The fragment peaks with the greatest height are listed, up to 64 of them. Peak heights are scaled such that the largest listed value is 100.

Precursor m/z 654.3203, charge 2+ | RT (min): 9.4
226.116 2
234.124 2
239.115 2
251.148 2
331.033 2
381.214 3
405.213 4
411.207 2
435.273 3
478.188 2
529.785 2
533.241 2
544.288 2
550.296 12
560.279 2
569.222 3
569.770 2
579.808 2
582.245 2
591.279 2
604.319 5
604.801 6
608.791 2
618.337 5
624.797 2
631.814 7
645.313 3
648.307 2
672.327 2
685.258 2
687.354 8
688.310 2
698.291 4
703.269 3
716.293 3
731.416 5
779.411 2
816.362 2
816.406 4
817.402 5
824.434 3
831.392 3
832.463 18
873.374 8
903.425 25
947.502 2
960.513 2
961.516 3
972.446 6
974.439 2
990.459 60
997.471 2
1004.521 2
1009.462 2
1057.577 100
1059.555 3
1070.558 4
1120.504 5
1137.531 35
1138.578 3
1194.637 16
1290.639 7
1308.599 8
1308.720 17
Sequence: [Carbamidomethyl]-IFSSEHDIFR
Chance of being right: 0.80
Explained peaks: {"y8": 990.459, "y9": 1137.531, "y7": 903.425, "y4": 550.296, "b7": 873.374, "y5": 687.354, "y8-H2O": 972.446, "y9-NH3": 1120.504, "b3": 405.213, "y6": 816.406, "p-H2O^2": 645.313, "y3": 435.273}

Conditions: Sampled organism(s): Mus musculus. The sample: material: sperm; genotype: wild type; extract: urea lysate, trypsin digest. The digestion used trypsin. MS used: timsTOF Pro.